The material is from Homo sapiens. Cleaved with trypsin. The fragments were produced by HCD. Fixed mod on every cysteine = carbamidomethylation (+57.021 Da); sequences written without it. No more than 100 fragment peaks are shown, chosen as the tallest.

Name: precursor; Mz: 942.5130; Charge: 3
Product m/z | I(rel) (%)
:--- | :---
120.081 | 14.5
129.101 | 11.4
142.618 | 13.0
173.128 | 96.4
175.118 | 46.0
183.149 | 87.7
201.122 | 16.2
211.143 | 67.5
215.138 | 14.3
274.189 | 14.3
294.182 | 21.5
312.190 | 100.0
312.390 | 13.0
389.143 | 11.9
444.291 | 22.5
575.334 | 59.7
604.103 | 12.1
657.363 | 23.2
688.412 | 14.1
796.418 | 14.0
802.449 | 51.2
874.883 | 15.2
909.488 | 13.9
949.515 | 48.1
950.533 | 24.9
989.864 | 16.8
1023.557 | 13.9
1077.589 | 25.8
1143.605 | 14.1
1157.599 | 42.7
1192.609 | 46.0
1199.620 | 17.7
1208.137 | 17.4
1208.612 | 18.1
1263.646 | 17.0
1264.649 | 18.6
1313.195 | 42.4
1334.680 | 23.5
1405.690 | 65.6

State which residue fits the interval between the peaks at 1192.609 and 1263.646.
gap=71.037; residue=alanine (A); residue mass=71.037

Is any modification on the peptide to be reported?
No reportable modification.

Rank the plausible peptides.
TVPITPDNVEKLLAAADQFNIMGIVR [0.99]

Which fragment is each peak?
120.08: imm F | 173.13: a2 | 175.12: y1 | 183.15: int(PI-CO) | 201.12: b2 | 211.14: int(PI) | 215.14: int(IT) | 274.19: y2 | 294.18: int(PIT-H2O) | 312.19: int(PIT) | 444.29: y4 | 575.33: y5 | 688.41: y6 | 802.45: y7 | 949.52: y8 | 1077.59: y9 | 1157.60: y21^2 | 1192.61: y10 | 1199.62: y22-NH3^2 | 1208.14: y22^2 | 1263.65: y11 | 1264.65: y11 isotope | 1313.20: y24^2 | 1334.68: y12

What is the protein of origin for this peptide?
Kelch-like protein 10 (KLHL10, Q6JEL2), residues 101 to 126.